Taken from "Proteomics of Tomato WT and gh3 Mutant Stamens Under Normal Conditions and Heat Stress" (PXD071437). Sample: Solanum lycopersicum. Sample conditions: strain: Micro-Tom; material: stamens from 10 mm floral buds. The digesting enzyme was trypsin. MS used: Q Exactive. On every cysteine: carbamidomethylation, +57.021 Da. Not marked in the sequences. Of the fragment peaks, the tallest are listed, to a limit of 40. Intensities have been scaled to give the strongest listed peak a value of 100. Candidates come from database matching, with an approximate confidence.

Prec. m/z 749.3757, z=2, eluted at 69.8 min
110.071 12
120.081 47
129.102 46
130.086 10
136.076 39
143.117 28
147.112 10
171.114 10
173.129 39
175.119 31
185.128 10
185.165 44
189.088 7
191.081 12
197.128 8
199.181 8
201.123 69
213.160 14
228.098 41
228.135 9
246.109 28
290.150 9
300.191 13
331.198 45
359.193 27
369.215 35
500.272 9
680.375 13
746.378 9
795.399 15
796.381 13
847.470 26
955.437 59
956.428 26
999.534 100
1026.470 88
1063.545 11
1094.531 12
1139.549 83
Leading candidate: TSGIIACDSLSFAR
Confidence: 0.99
Molecular formula: C63H104N18O22S | Mass error: +5.0 ppm | Measured neutral mass: 1496.737 Da | Order not fixed by the main ion series: T1-S2, S9-A13
Peak identities: y1 = 175.119; y6 = 680.375; y7 = 795.399; y8 = 955.437; y9 = 1026.470; y10 = 1139.549; b2 = 189.088; b3 = 246.109; b4 = 359.193; b3-H2O = 228.098; a4 = 331.198; imm. F = 120.081